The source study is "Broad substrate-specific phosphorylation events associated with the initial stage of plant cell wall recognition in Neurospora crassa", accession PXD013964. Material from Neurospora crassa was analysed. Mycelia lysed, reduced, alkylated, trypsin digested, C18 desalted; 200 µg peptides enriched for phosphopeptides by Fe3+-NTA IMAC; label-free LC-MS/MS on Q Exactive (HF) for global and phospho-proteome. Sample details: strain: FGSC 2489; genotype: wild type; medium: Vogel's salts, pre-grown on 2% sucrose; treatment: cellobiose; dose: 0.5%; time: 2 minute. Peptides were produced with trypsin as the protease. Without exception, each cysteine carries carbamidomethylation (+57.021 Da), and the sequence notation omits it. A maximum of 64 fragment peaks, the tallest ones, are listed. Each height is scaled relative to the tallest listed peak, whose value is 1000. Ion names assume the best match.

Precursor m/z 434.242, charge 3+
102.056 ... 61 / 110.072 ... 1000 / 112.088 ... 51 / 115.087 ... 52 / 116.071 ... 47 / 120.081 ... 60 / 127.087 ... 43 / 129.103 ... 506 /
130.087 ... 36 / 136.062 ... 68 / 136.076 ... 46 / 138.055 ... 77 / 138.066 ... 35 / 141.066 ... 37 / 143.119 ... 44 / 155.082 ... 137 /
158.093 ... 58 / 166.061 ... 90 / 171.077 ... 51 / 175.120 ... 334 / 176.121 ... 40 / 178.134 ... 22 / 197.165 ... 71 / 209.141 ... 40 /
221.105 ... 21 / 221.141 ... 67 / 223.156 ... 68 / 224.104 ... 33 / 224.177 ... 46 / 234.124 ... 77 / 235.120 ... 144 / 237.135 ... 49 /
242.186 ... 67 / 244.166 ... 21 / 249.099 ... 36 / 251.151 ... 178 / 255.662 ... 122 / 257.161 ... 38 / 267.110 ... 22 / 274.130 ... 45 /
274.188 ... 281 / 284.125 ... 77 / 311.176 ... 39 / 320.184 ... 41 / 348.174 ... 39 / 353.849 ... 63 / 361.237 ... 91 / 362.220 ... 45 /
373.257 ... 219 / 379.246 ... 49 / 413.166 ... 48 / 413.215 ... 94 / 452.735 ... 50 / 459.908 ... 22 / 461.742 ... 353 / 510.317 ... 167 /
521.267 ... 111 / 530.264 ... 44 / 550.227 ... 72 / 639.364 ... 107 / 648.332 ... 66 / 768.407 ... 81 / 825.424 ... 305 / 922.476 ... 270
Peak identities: 175.12 -> y1 +R, 274.19 -> y2 +V, 373.26 -> y3 +V, 510.32 -> y4 +H, 255.66 -> y4²⁺, 639.36 -> y5 +E, 320.18 -> y5²⁺, 768.41 -> y6 +E, 825.42 -> y7 +G, 413.22 -> y7²⁺, 922.48 -> y8 +P, 461.74 -> y8²⁺, 353.85 -> y9³⁺ +H, 242.19 -> b2 +KL, 379.25 -> b3 +H, 158.09 -> y1-NH3, 257.16 -> y2-NH3, 311.18 -> y5-H2O²⁺, 452.74 -> y8-H2O²⁺, 521.27 -> y9-H2O²⁺, 224.18 -> b2-H2O, 361.24 -> b3-H2O, 362.22 -> b3-NH3, 127.09 -> internal PG-CO, 155.08 -> internal PG, 209.14 -> internal HV-CO, 223.16 -> internal LH-CO, 235.12 -> internal HP, 237.14 -> internal HV, 249.10 -> internal EH-H2O, 251.15 -> internal LH, 267.11 -> internal EH, 284.13 -> internal PGE, 413.17 -> internal PGEE, 550.23 -> internal PGEEH, 102.06 -> E immonium, 110.07 -> H immonium, 112.09 -> R-NH3 immonium, 176.12 -> y1 M+1
Hits:
* KLHPGEEHVVR: 0.99
Elemental formula: C57H93N19O16; Monoisotopic mass: 1299.7048 Da; Share of listed intensity explained: 75%; Cleavages seen: 9 of 10; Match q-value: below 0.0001; Protein match: Phophatase 2C family protein (NCU01767, F5HHC3); Protein positions: 376-386; Species: Neurospora crassa; Measured neutral mass: 1299.704 Da; Order not fixed by the main ion series: K1-L2